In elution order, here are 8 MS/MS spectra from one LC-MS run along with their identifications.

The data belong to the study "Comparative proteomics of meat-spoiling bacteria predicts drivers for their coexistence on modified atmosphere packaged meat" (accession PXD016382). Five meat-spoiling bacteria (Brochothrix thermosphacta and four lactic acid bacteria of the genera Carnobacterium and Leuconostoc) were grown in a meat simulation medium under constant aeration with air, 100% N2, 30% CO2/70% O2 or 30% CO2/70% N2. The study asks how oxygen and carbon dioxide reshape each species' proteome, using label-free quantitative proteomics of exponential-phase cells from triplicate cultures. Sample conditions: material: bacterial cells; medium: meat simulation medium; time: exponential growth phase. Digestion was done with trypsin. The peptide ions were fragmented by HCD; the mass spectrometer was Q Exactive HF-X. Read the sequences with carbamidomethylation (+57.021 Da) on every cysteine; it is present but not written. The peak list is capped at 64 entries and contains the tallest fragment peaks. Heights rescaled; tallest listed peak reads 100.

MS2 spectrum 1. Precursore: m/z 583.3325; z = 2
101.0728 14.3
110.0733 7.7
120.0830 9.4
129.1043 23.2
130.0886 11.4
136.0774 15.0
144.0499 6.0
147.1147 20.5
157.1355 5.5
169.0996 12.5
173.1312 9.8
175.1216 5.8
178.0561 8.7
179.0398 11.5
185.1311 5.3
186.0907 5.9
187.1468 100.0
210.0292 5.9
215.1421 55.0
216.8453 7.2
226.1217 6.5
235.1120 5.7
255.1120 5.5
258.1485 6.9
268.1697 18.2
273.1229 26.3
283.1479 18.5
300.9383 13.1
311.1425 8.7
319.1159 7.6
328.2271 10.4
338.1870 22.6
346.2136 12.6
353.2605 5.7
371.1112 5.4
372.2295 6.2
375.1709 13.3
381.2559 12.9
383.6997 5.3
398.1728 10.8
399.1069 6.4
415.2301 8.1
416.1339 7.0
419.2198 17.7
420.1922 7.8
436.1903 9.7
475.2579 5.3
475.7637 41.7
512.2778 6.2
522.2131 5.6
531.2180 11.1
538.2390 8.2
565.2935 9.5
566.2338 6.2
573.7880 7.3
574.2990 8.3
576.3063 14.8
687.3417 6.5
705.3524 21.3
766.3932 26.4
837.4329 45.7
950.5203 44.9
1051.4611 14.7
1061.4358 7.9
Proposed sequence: TIIAGNKEYR at M+1 [very strong]
Molecular formula: C51H85N15O16
Calculated mass: 1163.6299 Da
Bond coverage: 5 of 9
Residues the ladder does not order: T1-I2, G5-E8
Peak labels:
101.0728 14.3 = unassigned
110.0733 7.7 = unassigned
120.0830 9.4 = unassigned
129.1043 23.2 = unassigned
130.0886 11.4 = unassigned
136.0774 15.0 = imm(Y)
144.0499 6.0 = unassigned
147.1147 20.5 = unassigned
157.1355 5.5 = internal IA-CO
169.0996 12.5 = unassigned
173.1312 9.8 = unassigned
175.1216 5.8 = y(1)
178.0561 8.7 = unassigned
179.0398 11.5 = unassigned
185.1311 5.3 = internal IA
186.0907 5.9 = unassigned
187.1468 100.0 = a(2)
210.0292 5.9 = unassigned
215.1421 55.0 = b(2)
216.8453 7.2 = unassigned
226.1217 6.5 = unassigned
235.1120 5.7 = unassigned
255.1120 5.5 = unassigned
258.1485 6.9 = internal KE
268.1697 18.2 = unassigned
273.1229 26.3 = unassigned
283.1479 18.5 = unassigned
300.9383 13.1 = unassigned
311.1425 8.7 = unassigned
319.1159 7.6 = unassigned
328.2271 10.4 = b(3)
338.1870 22.6 = y(2)
346.2136 12.6 = unassigned
353.2605 5.7 = unassigned
371.1112 5.4 = unassigned
372.2295 6.2 = unassigned
375.1709 13.3 = unassigned
381.2559 12.9 = b(4)-H2O
383.6997 5.3 = y(6)++
398.1728 10.8 = unassigned
399.1069 6.4 = unassigned
415.2301 8.1 = unassigned
416.1339 7.0 = unassigned
419.2198 17.7 = y(7)++
420.1922 7.8 = unassigned
436.1903 9.7 = unassigned
475.2579 5.3 = unassigned
475.7637 41.7 = y(8)++
512.2778 6.2 = unassigned
522.2131 5.6 = unassigned
531.2180 11.1 = unassigned
538.2390 8.2 = unassigned
565.2935 9.5 = unassigned
566.2338 6.2 = unassigned
573.7880 7.3 = unassigned
574.2990 8.3 = unassigned
576.3063 14.8 = unassigned
687.3417 6.5 = unassigned
705.3524 21.3 = unassigned
766.3932 26.4 = y(6)
837.4329 45.7 = y(7)
950.5203 44.9 = y(8)
1051.4611 14.7 = unassigned
1061.4358 7.9 = unassigned

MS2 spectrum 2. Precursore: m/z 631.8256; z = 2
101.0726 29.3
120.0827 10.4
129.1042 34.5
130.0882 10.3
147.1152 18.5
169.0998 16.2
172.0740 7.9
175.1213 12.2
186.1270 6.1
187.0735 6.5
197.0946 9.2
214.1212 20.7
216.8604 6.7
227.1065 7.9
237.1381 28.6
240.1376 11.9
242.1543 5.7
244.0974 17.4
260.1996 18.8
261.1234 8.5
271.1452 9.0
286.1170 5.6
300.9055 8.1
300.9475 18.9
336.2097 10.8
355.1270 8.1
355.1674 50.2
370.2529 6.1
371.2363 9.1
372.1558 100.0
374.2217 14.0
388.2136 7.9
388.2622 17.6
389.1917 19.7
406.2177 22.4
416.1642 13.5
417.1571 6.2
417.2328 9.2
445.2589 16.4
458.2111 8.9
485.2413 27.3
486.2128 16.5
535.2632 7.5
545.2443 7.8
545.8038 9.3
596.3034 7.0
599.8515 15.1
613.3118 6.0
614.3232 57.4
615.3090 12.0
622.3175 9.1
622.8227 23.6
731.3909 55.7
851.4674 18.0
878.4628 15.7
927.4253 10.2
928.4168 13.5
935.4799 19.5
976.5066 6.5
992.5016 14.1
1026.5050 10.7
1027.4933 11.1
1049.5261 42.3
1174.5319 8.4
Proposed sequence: VNGGGFTGQAGAAR [very strong]
Molecular formula: C52H83N19O18
Calculated mass: 1261.6163 Da
Bond coverage: 8 of 13
Residues the ladder does not order: V1-N2, T7-Q9, G11-A13
Peak labels:
101.0726 29.3 = imm(Q)
120.0827 10.4 = imm(F)
129.1042 34.5 = unassigned
130.0882 10.3 = unassigned
147.1152 18.5 = unassigned
169.0998 16.2 = unassigned
172.0740 7.9 = internal GGG
175.1213 12.2 = y(1)
186.1270 6.1 = a(2)
187.0735 6.5 = unassigned
197.0946 9.2 = b(2)-NH3
214.1212 20.7 = b(2)
216.8604 6.7 = unassigned
227.1065 7.9 = unassigned
237.1381 28.6 = unassigned
240.1376 11.9 = unassigned
242.1543 5.7 = unassigned
244.0974 17.4 = unassigned
260.1996 18.8 = unassigned
261.1234 8.5 = unassigned
271.1452 9.0 = b(3)
286.1170 5.6 = internal NGGG
300.9055 8.1 = unassigned
300.9475 18.9 = unassigned
336.2097 10.8 = unassigned
355.1270 8.1 = unassigned
355.1674 50.2 = unassigned
370.2529 6.1 = unassigned
371.2363 9.1 = unassigned
372.1558 100.0 = unassigned
374.2217 14.0 = y(4)
388.2136 7.9 = unassigned
388.2622 17.6 = unassigned
389.1917 19.7 = unassigned
406.2177 22.4 = unassigned
416.1642 13.5 = unassigned
417.1571 6.2 = unassigned
417.2328 9.2 = unassigned
445.2589 16.4 = y(5)
458.2111 8.9 = unassigned
485.2413 27.3 = unassigned
486.2128 16.5 = unassigned
535.2632 7.5 = unassigned
545.2443 7.8 = unassigned
545.8038 9.3 = unassigned
596.3034 7.0 = unassigned
599.8515 15.1 = unassigned
613.3118 6.0 = y(7)-NH3
614.3232 57.4 = unassigned
615.3090 12.0 = unassigned
622.3175 9.1 = unassigned
622.8227 23.6 = parent-H2O++
731.3909 55.7 = y(8)
851.4674 18.0 = unassigned
878.4628 15.7 = y(9)
927.4253 10.2 = unassigned
928.4168 13.5 = unassigned
935.4799 19.5 = y(10)
976.5066 6.5 = unassigned
992.5016 14.1 = y(11)
1026.5050 10.7 = unassigned
1027.4933 11.1 = unassigned
1049.5261 42.3 = y(12)
1174.5319 8.4 = unassigned

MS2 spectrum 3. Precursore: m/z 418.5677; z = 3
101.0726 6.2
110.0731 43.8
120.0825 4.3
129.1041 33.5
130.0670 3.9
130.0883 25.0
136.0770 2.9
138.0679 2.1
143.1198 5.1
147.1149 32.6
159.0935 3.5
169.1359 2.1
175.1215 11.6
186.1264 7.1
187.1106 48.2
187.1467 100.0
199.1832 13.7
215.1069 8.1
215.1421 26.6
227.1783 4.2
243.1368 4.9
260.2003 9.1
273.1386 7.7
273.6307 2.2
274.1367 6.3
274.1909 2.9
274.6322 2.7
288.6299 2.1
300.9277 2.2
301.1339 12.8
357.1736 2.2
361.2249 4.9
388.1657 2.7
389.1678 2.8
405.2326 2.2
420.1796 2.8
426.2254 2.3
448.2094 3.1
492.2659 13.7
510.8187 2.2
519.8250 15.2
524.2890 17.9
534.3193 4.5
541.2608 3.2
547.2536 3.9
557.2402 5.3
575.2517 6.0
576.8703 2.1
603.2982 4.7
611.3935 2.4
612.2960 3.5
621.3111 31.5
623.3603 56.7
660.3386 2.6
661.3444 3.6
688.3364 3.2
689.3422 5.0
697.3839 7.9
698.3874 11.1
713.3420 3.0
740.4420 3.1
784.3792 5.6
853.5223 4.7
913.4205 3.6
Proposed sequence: LLIEATADNHR at M+1 [strong]
Molecular formula: C53H89N17O18
Calculated mass: 1251.6571 Da
Bond coverage: 8 of 10
Residues the ladder does not order: N9-H10
Peak labels:
101.0726 6.2 = unassigned
110.0731 43.8 = imm(H)
120.0825 4.3 = unassigned
129.1041 33.5 = unassigned
130.0670 3.9 = unassigned
130.0883 25.0 = unassigned
136.0770 2.9 = unassigned
138.0679 2.1 = unassigned
143.1198 5.1 = unassigned
147.1149 32.6 = unassigned
159.0935 3.5 = unassigned
169.1359 2.1 = unassigned
175.1215 11.6 = y(1)
186.1264 7.1 = unassigned
187.1106 48.2 = unassigned
187.1467 100.0 = unassigned
199.1832 13.7 = a(2)
215.1069 8.1 = unassigned
215.1421 26.6 = unassigned
227.1783 4.2 = b(2)
243.1368 4.9 = unassigned
260.2003 9.1 = unassigned
273.1386 7.7 = unassigned
273.6307 2.2 = unassigned
274.1367 6.3 = unassigned
274.1909 2.9 = unassigned
274.6322 2.7 = unassigned
288.6299 2.1 = unassigned
300.9277 2.2 = unassigned
301.1339 12.8 = unassigned
357.1736 2.2 = y(6)++
361.2249 4.9 = unassigned
388.1657 2.7 = unassigned
389.1678 2.8 = unassigned
405.2326 2.2 = unassigned
420.1796 2.8 = unassigned
426.2254 2.3 = y(3)
448.2094 3.1 = y(8)-H2O++
492.2659 13.7 = unassigned
510.8187 2.2 = unassigned
519.8250 15.2 = unassigned
524.2890 17.9 = unassigned
534.3193 4.5 = unassigned
541.2608 3.2 = y(4)
547.2536 3.9 = unassigned
557.2402 5.3 = unassigned
575.2517 6.0 = unassigned
576.8703 2.1 = unassigned
603.2982 4.7 = unassigned
611.3935 2.4 = unassigned
612.2960 3.5 = y(5)
621.3111 31.5 = unassigned
623.3603 56.7 = unassigned
660.3386 2.6 = unassigned
661.3444 3.6 = unassigned
688.3364 3.2 = unassigned
689.3422 5.0 = unassigned
697.3839 7.9 = unassigned
698.3874 11.1 = unassigned
713.3420 3.0 = y(6)
740.4420 3.1 = unassigned
784.3792 5.6 = y(7)
853.5223 4.7 = unassigned
913.4205 3.6 = y(8)

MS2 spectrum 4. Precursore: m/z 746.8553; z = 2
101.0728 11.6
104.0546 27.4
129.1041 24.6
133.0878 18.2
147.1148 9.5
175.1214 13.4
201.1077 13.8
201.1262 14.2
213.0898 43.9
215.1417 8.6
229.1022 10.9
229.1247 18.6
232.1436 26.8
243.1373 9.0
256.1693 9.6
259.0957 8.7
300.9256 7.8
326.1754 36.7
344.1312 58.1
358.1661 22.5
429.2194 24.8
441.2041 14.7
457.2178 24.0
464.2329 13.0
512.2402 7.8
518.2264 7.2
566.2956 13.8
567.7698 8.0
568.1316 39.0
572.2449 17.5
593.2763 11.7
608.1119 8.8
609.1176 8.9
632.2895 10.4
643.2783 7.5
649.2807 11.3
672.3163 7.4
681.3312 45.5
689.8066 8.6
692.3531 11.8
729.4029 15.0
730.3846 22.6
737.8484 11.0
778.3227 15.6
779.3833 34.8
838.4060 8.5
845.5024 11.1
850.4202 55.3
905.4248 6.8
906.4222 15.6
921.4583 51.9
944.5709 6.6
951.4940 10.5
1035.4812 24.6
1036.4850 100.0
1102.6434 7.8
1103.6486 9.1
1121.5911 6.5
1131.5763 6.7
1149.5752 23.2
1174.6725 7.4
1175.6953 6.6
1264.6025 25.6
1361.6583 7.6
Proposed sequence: MPDLN[Deamidated]AASVESAMR [very strong]
Molecular formula: C60H101N17O23S2
Calculated mass: 1491.6698 Da
Bond coverage: 11 of 13
Residues the ladder does not order: S11-M13
Peak labels:
101.0728 11.6 = unassigned
104.0546 27.4 = imm(M)
129.1041 24.6 = unassigned
133.0878 18.2 = unassigned
147.1148 9.5 = unassigned
175.1214 13.4 = y(1)
201.1077 13.8 = a(2)
201.1262 14.2 = unassigned
213.0898 43.9 = internal PD
215.1417 8.6 = unassigned
229.1022 10.9 = b(2)
229.1247 18.6 = unassigned
232.1436 26.8 = unassigned
243.1373 9.0 = unassigned
256.1693 9.6 = unassigned
259.0957 8.7 = unassigned
300.9256 7.8 = unassigned
326.1754 36.7 = internal PDL
344.1312 58.1 = b(3)
358.1661 22.5 = unassigned
429.2194 24.8 = a(4)
441.2041 14.7 = internal PDLN[Deamidated]
457.2178 24.0 = b(4)
464.2329 13.0 = y(4)
512.2402 7.8 = internal PDLN[Deamidated]A
518.2264 7.2 = unassigned
566.2956 13.8 = unassigned
567.7698 8.0 = unassigned
568.1316 39.0 = unassigned
572.2449 17.5 = b(5)
593.2763 11.7 = y(5)
608.1119 8.8 = unassigned
609.1176 8.9 = unassigned
632.2895 10.4 = unassigned
643.2783 7.5 = b(6)
649.2807 11.3 = unassigned
672.3163 7.4 = y(13)-H2O++
681.3312 45.5 = y(13)++
689.8066 8.6 = unassigned
692.3531 11.8 = y(6)
729.4029 15.0 = unassigned
730.3846 22.6 = unassigned
737.8484 11.0 = parent-H2O++
778.3227 15.6 = unassigned
779.3833 34.8 = y(7)
838.4060 8.5 = unassigned
845.5024 11.1 = unassigned
850.4202 55.3 = y(8)
905.4248 6.8 = unassigned
906.4222 15.6 = unassigned
921.4583 51.9 = y(9)
944.5709 6.6 = unassigned
951.4940 10.5 = unassigned
1035.4812 24.6 = unassigned
1036.4850 100.0 = y(10)
1102.6434 7.8 = unassigned
1103.6486 9.1 = unassigned
1121.5911 6.5 = unassigned
1131.5763 6.7 = y(11)-H2O
1149.5752 23.2 = y(11)
1174.6725 7.4 = unassigned
1175.6953 6.6 = unassigned
1264.6025 25.6 = y(12)
1361.6583 7.6 = y(13)

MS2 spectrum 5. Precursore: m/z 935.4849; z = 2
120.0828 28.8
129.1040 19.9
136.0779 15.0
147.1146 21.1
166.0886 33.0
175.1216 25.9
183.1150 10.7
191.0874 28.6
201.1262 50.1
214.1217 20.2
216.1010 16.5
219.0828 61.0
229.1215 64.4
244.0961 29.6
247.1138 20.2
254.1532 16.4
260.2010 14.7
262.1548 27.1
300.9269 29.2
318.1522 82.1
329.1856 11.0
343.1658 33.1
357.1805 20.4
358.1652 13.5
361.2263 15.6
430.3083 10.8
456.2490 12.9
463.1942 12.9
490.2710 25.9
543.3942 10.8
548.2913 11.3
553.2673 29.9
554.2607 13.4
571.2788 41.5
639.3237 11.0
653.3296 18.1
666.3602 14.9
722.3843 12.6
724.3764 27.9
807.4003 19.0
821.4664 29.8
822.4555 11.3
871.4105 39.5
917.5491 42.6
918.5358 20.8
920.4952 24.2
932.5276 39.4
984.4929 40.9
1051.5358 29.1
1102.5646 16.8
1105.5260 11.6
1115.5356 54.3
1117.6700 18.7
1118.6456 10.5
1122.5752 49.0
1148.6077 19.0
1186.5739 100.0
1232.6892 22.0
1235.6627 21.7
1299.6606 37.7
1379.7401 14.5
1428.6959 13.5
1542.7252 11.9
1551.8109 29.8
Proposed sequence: M[Oxidation]AVGDFDSISTADLAVLK at M+1 [strong]
Molecular formula: C81H133N19O29S
Calculated mass: 1867.9237 Da
Bond coverage: 9 of 17
Residues the ladder does not order: M1-A2, G4-F6, S8-I9, S10-D13, A15-V16
Peak labels:
120.0828 28.8 = imm(F)
129.1040 19.9 = y(1)-H2O
136.0779 15.0 = unassigned
147.1146 21.1 = y(1)
166.0886 33.0 = unassigned
175.1216 25.9 = unassigned
183.1150 10.7 = unassigned
191.0874 28.6 = a(2)
201.1262 50.1 = unassigned
214.1217 20.2 = unassigned
216.1010 16.5 = unassigned
219.0828 61.0 = b(2)
229.1215 64.4 = unassigned
244.0961 29.6 = unassigned
247.1138 20.2 = unassigned
254.1532 16.4 = b(3)-CH4SO
260.2010 14.7 = y(2)
262.1548 27.1 = unassigned
300.9269 29.2 = unassigned
318.1522 82.1 = b(3)
329.1856 11.0 = unassigned
343.1658 33.1 = unassigned
357.1805 20.4 = unassigned
358.1652 13.5 = unassigned
361.2263 15.6 = unassigned
430.3083 10.8 = y(4)
456.2490 12.9 = unassigned
463.1942 12.9 = unassigned
490.2710 25.9 = unassigned
543.3942 10.8 = y(5)
548.2913 11.3 = unassigned
553.2673 29.9 = unassigned
554.2607 13.4 = unassigned
571.2788 41.5 = unassigned
639.3237 11.0 = unassigned
653.3296 18.1 = unassigned
666.3602 14.9 = unassigned
722.3843 12.6 = unassigned
724.3764 27.9 = unassigned
807.4003 19.0 = unassigned
821.4664 29.8 = unassigned
822.4555 11.3 = unassigned
871.4105 39.5 = unassigned
917.5491 42.6 = y(9)
918.5358 20.8 = unassigned
920.4952 24.2 = unassigned
932.5276 39.4 = unassigned
984.4929 40.9 = unassigned
1051.5358 29.1 = unassigned
1102.5646 16.8 = unassigned
1105.5260 11.6 = unassigned
1115.5356 54.3 = unassigned
1117.6700 18.7 = y(11)
1118.6456 10.5 = unassigned
1122.5752 49.0 = unassigned
1148.6077 19.0 = unassigned
1186.5739 100.0 = unassigned
1232.6892 22.0 = y(12)
1235.6627 21.7 = unassigned
1299.6606 37.7 = unassigned
1379.7401 14.5 = unassigned
1428.6959 13.5 = unassigned
1542.7252 11.9 = unassigned
1551.8109 29.8 = y(15)

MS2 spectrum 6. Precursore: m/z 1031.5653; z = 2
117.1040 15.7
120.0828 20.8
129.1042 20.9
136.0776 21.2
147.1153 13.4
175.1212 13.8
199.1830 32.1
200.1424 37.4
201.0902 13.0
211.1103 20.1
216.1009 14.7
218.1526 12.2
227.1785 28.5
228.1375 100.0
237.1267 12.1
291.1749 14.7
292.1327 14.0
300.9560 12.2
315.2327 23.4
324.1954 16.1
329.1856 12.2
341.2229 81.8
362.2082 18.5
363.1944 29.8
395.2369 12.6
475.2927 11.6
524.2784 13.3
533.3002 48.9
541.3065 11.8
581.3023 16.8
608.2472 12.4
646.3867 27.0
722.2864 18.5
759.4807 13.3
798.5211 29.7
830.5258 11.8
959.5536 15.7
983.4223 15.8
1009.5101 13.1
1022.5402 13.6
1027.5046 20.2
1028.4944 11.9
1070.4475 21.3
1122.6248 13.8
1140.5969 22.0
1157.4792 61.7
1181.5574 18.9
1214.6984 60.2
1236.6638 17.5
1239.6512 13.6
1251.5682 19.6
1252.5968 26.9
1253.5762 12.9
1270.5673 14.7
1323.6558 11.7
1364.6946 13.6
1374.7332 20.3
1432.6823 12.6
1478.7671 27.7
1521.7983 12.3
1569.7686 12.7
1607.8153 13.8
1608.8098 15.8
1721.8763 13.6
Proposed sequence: LLNLENQNYEALLGLSEK at M+1 [very strong]
Molecular formula: C91H149N23O31
Calculated mass: 2060.0790 Da
Bond coverage: 11 of 17
Residues the ladder does not order: N6-Q7, E10-L12, G14-L15, S16-E17
Peak labels:
117.1040 15.7 = unassigned
120.0828 20.8 = unassigned
129.1042 20.9 = y(1)-H2O
136.0776 21.2 = imm(Y)
147.1153 13.4 = y(1)
175.1212 13.8 = unassigned
199.1830 32.1 = a(2)
200.1424 37.4 = unassigned
201.0902 13.0 = unassigned
211.1103 20.1 = unassigned
216.1009 14.7 = unassigned
218.1526 12.2 = unassigned
227.1785 28.5 = b(2)
228.1375 100.0 = unassigned
237.1267 12.1 = unassigned
291.1749 14.7 = unassigned
292.1327 14.0 = unassigned
300.9560 12.2 = unassigned
315.2327 23.4 = unassigned
324.1954 16.1 = b(3)-NH3
329.1856 12.2 = unassigned
341.2229 81.8 = b(3)
362.2082 18.5 = unassigned
363.1944 29.8 = y(3)
395.2369 12.6 = unassigned
475.2927 11.6 = unassigned
524.2784 13.3 = unassigned
533.3002 48.9 = y(5)
541.3065 11.8 = unassigned
581.3023 16.8 = unassigned
608.2472 12.4 = unassigned
646.3867 27.0 = y(6)
722.2864 18.5 = unassigned
759.4807 13.3 = unassigned
798.5211 29.7 = unassigned
830.5258 11.8 = unassigned
959.5536 15.7 = y(9)
983.4223 15.8 = unassigned
1009.5101 13.1 = unassigned
1022.5402 13.6 = parent-NH3++
1027.5046 20.2 = unassigned
1028.4944 11.9 = unassigned
1070.4475 21.3 = unassigned
1122.6248 13.8 = y(10)
1140.5969 22.0 = unassigned
1157.4792 61.7 = unassigned
1181.5574 18.9 = unassigned
1214.6984 60.2 = unassigned
1236.6638 17.5 = y(11)
1239.6512 13.6 = unassigned
1251.5682 19.6 = unassigned
1252.5968 26.9 = unassigned
1253.5762 12.9 = unassigned
1270.5673 14.7 = unassigned
1323.6558 11.7 = unassigned
1364.6946 13.6 = unassigned
1374.7332 20.3 = unassigned
1432.6823 12.6 = unassigned
1478.7671 27.7 = y(13)
1521.7983 12.3 = unassigned
1569.7686 12.7 = unassigned
1607.8153 13.8 = y(14)
1608.8098 15.8 = y(14) isotope
1721.8763 13.6 = unassigned

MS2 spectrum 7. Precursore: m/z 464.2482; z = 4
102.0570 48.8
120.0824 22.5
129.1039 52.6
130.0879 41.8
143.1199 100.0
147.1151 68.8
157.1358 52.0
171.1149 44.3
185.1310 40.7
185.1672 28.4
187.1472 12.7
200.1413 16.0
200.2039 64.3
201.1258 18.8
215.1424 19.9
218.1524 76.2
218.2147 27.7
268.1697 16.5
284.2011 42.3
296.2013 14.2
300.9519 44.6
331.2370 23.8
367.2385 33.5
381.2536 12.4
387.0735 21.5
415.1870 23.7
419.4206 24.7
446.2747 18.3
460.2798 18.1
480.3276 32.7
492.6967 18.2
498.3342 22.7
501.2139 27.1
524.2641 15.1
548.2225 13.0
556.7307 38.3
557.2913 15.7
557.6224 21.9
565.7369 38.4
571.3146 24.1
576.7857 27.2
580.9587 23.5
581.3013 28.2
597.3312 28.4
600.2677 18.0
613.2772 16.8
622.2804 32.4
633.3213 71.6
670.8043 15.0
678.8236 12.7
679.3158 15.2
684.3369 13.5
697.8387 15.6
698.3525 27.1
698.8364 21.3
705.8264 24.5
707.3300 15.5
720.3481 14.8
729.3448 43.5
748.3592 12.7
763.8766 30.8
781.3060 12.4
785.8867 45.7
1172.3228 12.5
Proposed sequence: IAVLTLIEGTTDEEIAK + a calcium ion in place of two protons (+37.947 Da) (site open) [strong]
Peak labels:
102.0570 48.8 = imm(E)
120.0824 22.5 = unassigned
129.1039 52.6 = y(1)-H2O
130.0879 41.8 = y(1)-NH3
143.1199 100.0 = unassigned
147.1151 68.8 = y(1)
157.1358 52.0 = a(2)
171.1149 44.3 = unassigned
185.1310 40.7 = b(2)
185.1672 28.4 = unassigned
187.1472 12.7 = unassigned
200.1413 16.0 = y(2)-H2O
200.2039 64.3 = unassigned
201.1258 18.8 = y(2)-NH3
215.1424 19.9 = unassigned
218.1524 76.2 = y(2)
218.2147 27.7 = unassigned
268.1697 16.5 = unassigned
284.2011 42.3 = b(3)
296.2013 14.2 = unassigned
300.9519 44.6 = unassigned
331.2370 23.8 = y(3)
367.2385 33.5 = unassigned
381.2536 12.4 = unassigned
387.0735 21.5 = unassigned
415.1870 23.7 = unassigned
419.4206 24.7 = unassigned
446.2747 18.3 = unassigned
460.2798 18.1 = y(4)
480.3276 32.7 = b(5)-H2O
492.6967 18.2 = y(9)-NH3++
498.3342 22.7 = b(5)
501.2139 27.1 = y(9)++
524.2641 15.1 = unassigned
548.2225 13.0 = unassigned
556.7307 38.3 = y(10)-H2O++
557.2913 15.7 = unassigned
557.6224 21.9 = unassigned
565.7369 38.4 = y(10)++
571.3146 24.1 = y(5)-H2O
576.7857 27.2 = unassigned
580.9587 23.5 = unassigned
581.3013 28.2 = unassigned
597.3312 28.4 = unassigned
600.2677 18.0 = unassigned
613.2772 16.8 = y(11)-H2O++
622.2804 32.4 = y(11)++
633.3213 71.6 = unassigned
670.8043 15.0 = unassigned
678.8236 12.7 = y(12)++
679.3158 15.2 = unassigned
684.3369 13.5 = unassigned
697.8387 15.6 = unassigned
698.3525 27.1 = unassigned
698.8364 21.3 = unassigned
705.8264 24.5 = unassigned
707.3300 15.5 = unassigned
720.3481 14.8 = y(13)-H2O++
729.3448 43.5 = y(13)++
748.3592 12.7 = unassigned
763.8766 30.8 = unassigned
781.3060 12.4 = unassigned
785.8867 45.7 = y(14)++
1172.3228 12.5 = unassigned

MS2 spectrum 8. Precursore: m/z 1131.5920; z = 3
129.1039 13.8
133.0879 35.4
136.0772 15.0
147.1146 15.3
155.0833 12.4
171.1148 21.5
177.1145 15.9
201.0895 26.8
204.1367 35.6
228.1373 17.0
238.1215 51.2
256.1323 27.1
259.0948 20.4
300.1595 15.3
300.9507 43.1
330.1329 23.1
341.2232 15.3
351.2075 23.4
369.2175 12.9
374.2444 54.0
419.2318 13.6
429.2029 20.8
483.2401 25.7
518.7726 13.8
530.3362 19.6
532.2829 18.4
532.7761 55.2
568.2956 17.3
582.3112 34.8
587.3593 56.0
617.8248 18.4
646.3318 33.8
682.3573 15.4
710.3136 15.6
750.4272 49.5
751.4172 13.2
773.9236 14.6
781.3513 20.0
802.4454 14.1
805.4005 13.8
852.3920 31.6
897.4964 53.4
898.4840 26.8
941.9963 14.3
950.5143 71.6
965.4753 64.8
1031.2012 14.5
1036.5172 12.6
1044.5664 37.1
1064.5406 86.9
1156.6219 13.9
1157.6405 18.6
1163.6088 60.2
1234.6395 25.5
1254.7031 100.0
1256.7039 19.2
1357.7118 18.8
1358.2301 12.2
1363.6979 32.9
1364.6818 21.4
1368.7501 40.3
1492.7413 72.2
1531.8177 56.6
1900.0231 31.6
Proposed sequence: GNQMAHAAALVVAEEPGTIYNPLFFYGGVGLGK at M+1 [very strong]
Molecular formula: C156H235N39O44S
Calculated mass: 3390.7071 Da
Bond coverage: 21 of 32
Residues the ladder does not order: G1-A7, P16-I19, G28-V29, G30-L31
Peak labels:
129.1039 13.8 = y(1)-H2O
133.0879 35.4 = unassigned
136.0772 15.0 = imm(Y)
147.1146 15.3 = y(1)
155.0833 12.4 = internal PG
171.1148 21.5 = internal VA
177.1145 15.9 = unassigned
201.0895 26.8 = internal AE
204.1367 35.6 = y(2)
228.1373 17.0 = internal GLG
238.1215 51.2 = internal PGT-H2O
256.1323 27.1 = internal PGT
259.0948 20.4 = internal EE
300.1595 15.3 = internal VAE
300.9507 43.1 = unassigned
330.1329 23.1 = internal AEE
341.2232 15.3 = unassigned
351.2075 23.4 = unassigned
369.2175 12.9 = internal PGTI
374.2444 54.0 = y(4)
419.2318 13.6 = unassigned
429.2029 20.8 = internal VAEE
483.2401 25.7 = b(10)++
518.7726 13.8 = unassigned
530.3362 19.6 = y(6)
532.2829 18.4 = internal PGTIY
532.7761 55.2 = b(11)++
568.2956 17.3 = unassigned
582.3112 34.8 = b(12)++
587.3593 56.0 = y(7)
617.8248 18.4 = b(13)++
646.3318 33.8 = internal PGTIYN
682.3573 15.4 = b(14)++
710.3136 15.6 = b(7)
750.4272 49.5 = y(8)
751.4172 13.2 = unassigned
773.9236 14.6 = unassigned
781.3513 20.0 = b(8)
802.4454 14.1 = unassigned
805.4005 13.8 = unassigned
852.3920 31.6 = b(9)
897.4964 53.4 = y(9)
898.4840 26.8 = unassigned
941.9963 14.3 = y(18)-NH3++
950.5143 71.6 = y(18)++
965.4753 64.8 = b(10)
1031.2012 14.5 = unassigned
1036.5172 12.6 = unassigned
1044.5664 37.1 = y(10)
1064.5406 86.9 = b(11)
1156.6219 13.9 = unassigned
1157.6405 18.6 = y(11)
1163.6088 60.2 = b(12)
1234.6395 25.5 = unassigned
1254.7031 100.0 = y(12)
1256.7039 19.2 = unassigned
1357.7118 18.8 = unassigned
1358.2301 12.2 = unassigned
1363.6979 32.9 = b(14)
1364.6818 21.4 = unassigned
1368.7501 40.3 = y(13)
1492.7413 72.2 = b(15)
1531.8177 56.6 = y(14)
1900.0231 31.6 = y(18)